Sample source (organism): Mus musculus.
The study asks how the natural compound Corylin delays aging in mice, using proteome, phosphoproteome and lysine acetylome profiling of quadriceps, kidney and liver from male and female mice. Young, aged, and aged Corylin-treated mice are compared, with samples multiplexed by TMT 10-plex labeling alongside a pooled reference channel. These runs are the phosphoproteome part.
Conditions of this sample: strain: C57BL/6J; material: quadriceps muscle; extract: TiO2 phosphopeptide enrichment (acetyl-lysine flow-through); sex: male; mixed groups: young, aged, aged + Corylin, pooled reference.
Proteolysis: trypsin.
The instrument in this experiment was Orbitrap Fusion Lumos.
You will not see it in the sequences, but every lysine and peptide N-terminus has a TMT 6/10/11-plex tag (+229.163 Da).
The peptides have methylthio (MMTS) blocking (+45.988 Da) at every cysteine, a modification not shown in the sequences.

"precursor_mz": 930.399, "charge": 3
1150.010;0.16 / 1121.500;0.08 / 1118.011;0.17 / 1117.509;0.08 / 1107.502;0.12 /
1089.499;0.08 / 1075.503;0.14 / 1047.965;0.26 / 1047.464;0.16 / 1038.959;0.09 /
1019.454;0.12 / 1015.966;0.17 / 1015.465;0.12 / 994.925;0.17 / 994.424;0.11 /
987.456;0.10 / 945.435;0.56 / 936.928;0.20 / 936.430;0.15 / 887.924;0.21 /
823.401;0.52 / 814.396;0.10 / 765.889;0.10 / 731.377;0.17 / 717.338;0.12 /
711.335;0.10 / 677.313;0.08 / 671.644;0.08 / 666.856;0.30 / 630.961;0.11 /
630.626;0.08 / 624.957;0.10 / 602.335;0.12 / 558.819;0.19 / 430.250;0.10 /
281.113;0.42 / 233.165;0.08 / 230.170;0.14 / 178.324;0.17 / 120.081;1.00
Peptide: AEAKEESEES(ph)DEDM(ox)GFGLFD
Posterior probability: 99%
Modifications: phosphorylation on S10 and oxidation on M14
Formula: C109[13C]8H176N23[15N]2O49PS
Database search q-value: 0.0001
Explained peaks:
120.081: imm. F
230.170: intact tag
281.113: y2
430.250: b2
558.819: b6^2+
602.335: b7^2+
666.856: b8^2+
731.377: b9^2+
765.889: b10-98^2+
823.401: b11-98^2+
887.924: b12-98^2+
945.435: b13-98^2+
994.424: b13^2+
994.925: b13^2+ isotope
1047.464: b15-98^2+
1047.965: b15-98^2+ isotope